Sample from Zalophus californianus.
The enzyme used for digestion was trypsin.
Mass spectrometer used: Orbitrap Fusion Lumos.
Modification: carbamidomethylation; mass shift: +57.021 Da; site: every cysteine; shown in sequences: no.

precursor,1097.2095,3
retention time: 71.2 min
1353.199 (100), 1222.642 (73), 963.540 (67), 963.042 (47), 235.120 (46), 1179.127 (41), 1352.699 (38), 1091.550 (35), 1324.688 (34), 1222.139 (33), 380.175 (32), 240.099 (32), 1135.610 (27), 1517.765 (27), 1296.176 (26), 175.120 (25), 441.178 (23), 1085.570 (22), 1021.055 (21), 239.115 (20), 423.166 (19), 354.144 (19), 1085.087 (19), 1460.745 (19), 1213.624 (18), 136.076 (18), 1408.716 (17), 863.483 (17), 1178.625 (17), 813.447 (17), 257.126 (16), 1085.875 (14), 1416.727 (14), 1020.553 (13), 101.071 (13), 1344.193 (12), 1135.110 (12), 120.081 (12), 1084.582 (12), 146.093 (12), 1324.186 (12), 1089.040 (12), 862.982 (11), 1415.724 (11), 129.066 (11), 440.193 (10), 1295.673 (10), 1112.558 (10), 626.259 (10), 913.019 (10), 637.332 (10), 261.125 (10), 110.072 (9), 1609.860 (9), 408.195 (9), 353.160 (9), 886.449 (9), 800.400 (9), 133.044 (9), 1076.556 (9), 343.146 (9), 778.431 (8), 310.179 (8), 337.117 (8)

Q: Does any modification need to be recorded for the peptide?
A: None to report.

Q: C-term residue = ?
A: Arginine, written R.

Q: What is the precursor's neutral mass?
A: The m/z less the proton mass (1.00728), all multiplied by 3, is 3288.607 Da.

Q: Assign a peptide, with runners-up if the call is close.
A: QQNSQGGFSSTQDTVVALQALSRYGAATFTR
Estimated confidence: 99%

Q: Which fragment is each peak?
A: y26(2+) isotope (1353.199); y23(2+) isotope (1222.642); y18(2+) isotope (963.540); y18(2+) (963.042); y22(2+) isotope (1179.127); y26(2+) (1352.699); parent-NH3(3+) (1091.550); y25(2+) isotope (1324.688); y23(2+) (1222.139); b2-NH3 (240.099); y21(2+) isotope (1135.610); y24(2+) isotope (1296.176); y1 (175.120); b4-NH3 (441.178); y19(2+) isotope (1021.055); b2-H2O (239.115); b3-NH3 (354.144); y20(2+) isotope (1085.087); y23-NH3(2+) (1213.624); imm Y (136.076); y16(2+) isotope (863.483); y22(2+) (1178.625); y15(2+) (813.447); b2 (257.126); y27(2+) (1416.727); y19(2+) (1020.553); a1 (101.071); y26-NH3(2+) (1344.193); y21(2+) (1135.110); imm F (120.081); y20(2+) (1084.582); y25(2+) (1324.186); y16(2+) (862.982); internal-GA (129.066); b4-H2O (440.193); y24(2+) (1295.673); y10-NH3 (1112.558); b6-NH3 (626.259); b3-H2O (353.160); y8 (886.449)

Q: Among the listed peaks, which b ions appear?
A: b2.

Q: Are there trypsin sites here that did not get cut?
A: 1, namely after R23.